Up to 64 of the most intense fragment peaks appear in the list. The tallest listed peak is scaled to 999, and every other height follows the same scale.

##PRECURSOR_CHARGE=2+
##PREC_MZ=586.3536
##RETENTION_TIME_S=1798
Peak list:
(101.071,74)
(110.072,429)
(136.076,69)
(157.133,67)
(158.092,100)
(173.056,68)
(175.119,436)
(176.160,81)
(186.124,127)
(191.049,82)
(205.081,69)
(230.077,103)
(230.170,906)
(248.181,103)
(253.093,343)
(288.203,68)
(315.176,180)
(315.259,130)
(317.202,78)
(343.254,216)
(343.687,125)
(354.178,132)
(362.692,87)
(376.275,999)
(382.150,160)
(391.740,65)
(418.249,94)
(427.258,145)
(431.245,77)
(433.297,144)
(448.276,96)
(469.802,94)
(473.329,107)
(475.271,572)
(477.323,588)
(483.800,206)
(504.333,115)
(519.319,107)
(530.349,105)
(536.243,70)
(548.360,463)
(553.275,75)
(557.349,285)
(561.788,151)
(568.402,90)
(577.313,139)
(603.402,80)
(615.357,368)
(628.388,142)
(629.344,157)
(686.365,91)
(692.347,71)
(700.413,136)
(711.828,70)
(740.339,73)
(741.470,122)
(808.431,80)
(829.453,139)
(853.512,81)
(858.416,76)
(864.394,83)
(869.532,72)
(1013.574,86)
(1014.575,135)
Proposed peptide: [TMT6plex]-IVDALQQR
Assignment confidence: very high, 99%
Competing matches: nothing close
Modifications: a TMT 6/10/11-plex tag on the N-terminus | Precursor mass error: +0.2 ppm | Matched intensity: 27% | Backbone bonds with an ion: 6 of 7 | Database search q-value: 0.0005 | Species: Oceanidesulfovibrio marinus
Ion assignments:
101.071	Imm-Q
158.092	y1-NH3
175.119	y1
230.170	whole tag
315.259	a1
343.254	b1
557.349	b3
615.357	y5
628.388	b4
741.470	b5
829.453	y7
869.532	b6

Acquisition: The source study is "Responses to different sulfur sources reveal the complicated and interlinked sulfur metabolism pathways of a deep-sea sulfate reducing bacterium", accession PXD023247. The sample was obtained from Oceanidesulfovibrio marinus. Digestion of the proteins employed trypsin. Precursors were fragmented using HCD; instrument: Q Exactive Plus.